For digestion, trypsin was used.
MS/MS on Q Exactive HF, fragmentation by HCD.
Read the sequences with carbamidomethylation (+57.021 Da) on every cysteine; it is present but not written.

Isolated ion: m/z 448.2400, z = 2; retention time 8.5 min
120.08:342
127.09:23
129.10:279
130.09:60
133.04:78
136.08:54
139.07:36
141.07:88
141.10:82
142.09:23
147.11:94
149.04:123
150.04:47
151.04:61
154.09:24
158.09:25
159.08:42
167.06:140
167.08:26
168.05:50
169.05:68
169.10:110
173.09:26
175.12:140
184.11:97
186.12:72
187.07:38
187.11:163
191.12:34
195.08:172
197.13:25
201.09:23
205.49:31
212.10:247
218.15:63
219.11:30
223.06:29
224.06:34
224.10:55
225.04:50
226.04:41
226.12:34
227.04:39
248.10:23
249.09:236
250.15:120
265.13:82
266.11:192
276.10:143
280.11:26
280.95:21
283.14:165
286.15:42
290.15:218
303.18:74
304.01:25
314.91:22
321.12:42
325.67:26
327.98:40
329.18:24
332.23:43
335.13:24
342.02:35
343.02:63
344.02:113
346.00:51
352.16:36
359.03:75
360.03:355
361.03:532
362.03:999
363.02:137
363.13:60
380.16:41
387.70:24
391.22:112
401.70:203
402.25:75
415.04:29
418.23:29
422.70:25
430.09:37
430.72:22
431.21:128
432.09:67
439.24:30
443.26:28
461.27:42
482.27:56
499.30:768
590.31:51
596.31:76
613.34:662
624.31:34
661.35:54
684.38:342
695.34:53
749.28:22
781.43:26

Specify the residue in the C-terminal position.
The residue is arginine (R).

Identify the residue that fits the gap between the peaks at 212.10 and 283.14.
The spacing comes out at 71.04. That corresponds to alanine (A), residue mass 71.04.

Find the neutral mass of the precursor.
With 1.00728 as the proton mass, (m/z − 1.00728) × 2 = 894.465 Da.

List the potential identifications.
NPANPVQR, 99%

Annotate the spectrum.
499.30 -> y4; 613.34 -> y5; 684.38 -> y6; 212.10 -> b2; 266.11 -> b3-NH3; 195.08 -> b2-NH3; 283.14 -> b3; 175.12 -> y1; 250.15 -> y4 2+; 391.22 -> y7 2+; 184.11 -> a2; 265.13 -> b3-H2O; 596.31 -> y5-NH3; 402.25 -> y3; 303.18 -> y2; 482.27 -> y4-NH3; 286.15 -> y2-NH3; 380.16 -> b4-NH3; 439.24 -> p-H2O 2+; 781.43 -> y7; 158.09 -> y1-NH3

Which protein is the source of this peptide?
Haptoglobin (HP, P00738), residues 154 to 161; number of other genes with the same peptide: 1.

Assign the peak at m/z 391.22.
The peak at m/z 391.22 is the ion y7 2+, which here means the last 7 residues (PANPVQR), charge 2+.